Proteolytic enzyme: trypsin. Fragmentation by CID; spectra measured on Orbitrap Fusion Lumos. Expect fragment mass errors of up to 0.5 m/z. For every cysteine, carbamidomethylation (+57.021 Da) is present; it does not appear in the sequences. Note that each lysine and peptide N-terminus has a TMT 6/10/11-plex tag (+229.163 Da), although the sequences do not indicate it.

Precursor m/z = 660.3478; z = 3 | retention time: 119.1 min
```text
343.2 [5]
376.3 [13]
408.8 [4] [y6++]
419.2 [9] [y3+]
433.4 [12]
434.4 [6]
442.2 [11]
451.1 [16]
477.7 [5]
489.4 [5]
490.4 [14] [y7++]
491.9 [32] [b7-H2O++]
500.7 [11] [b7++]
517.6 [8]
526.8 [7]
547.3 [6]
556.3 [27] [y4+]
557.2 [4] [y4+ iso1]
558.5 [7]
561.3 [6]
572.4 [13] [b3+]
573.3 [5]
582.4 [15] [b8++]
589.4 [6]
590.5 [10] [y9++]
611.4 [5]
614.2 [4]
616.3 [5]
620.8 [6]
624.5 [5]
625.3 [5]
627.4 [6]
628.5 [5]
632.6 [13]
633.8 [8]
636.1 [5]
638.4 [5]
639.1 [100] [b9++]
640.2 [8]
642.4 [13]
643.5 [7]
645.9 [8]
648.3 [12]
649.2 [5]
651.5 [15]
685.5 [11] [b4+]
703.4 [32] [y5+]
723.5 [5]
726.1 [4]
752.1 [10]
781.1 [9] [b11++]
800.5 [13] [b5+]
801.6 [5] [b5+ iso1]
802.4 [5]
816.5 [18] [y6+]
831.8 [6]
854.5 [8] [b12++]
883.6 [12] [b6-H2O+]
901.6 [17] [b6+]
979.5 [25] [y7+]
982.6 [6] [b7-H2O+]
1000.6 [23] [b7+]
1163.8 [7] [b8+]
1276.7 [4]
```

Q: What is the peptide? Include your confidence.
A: DQVLDTVYLFHM(ox)PR (secure)